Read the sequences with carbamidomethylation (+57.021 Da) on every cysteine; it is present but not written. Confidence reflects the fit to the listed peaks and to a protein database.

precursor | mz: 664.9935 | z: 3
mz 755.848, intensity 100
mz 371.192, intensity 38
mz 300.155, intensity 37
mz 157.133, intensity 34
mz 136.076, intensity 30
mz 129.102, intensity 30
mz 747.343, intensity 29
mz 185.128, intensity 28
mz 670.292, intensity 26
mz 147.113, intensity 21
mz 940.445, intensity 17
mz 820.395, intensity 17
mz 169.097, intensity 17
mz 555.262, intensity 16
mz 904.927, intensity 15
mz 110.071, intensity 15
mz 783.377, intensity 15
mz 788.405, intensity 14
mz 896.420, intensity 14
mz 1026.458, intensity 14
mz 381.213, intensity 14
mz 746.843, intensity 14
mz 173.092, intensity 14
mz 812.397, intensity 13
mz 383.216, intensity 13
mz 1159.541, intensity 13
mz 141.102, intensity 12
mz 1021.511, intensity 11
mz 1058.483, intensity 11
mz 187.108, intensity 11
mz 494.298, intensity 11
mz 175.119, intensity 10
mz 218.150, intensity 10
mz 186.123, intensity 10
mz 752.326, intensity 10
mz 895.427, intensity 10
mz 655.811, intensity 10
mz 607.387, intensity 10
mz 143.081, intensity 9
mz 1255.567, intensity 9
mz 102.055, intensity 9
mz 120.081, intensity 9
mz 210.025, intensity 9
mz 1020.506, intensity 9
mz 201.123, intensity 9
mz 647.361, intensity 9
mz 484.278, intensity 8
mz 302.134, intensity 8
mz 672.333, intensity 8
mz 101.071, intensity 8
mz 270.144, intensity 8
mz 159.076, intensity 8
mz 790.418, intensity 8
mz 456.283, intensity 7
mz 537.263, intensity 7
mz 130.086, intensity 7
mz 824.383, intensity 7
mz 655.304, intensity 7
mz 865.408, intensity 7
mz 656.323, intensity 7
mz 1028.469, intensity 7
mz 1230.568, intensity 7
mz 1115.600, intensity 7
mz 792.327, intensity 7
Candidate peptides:
1) LADSIHENDNNYILYAK, secure
Modified residues: none | Explained intensity: 33% | Backbone bonds with an ion: 8 of 16 | Residues whose order the peaks leave open: S4-Y12
Fragment annotation: E immonium 102.055, H immonium 110.071, y(1)-H2O+ 129.102, y(1)-NH3+ 130.086, Y immonium 136.076, y(1)+ 147.113, a(2)+ 157.133, b(2)+ 185.128, y(2)-NH3+ 201.123, y(2)+ 218.150, b(3)+ 300.155, y(3)+ 381.213, y(4)+ 494.298, y(5)+ 607.387, y(15)-NH3++ 896.420, y(15)++ 904.927, y(16)++ 940.445

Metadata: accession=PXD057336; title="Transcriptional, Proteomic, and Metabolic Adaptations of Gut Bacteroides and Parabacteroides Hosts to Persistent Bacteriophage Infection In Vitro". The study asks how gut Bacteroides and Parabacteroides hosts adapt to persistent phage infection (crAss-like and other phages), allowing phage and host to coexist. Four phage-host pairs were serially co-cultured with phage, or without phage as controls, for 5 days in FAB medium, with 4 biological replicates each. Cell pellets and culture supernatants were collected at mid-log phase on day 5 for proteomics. The digesting enzyme was trypsin. The measurements used Orbitrap Exploris 480 as the mass spectrometer and HCD for fragmentation.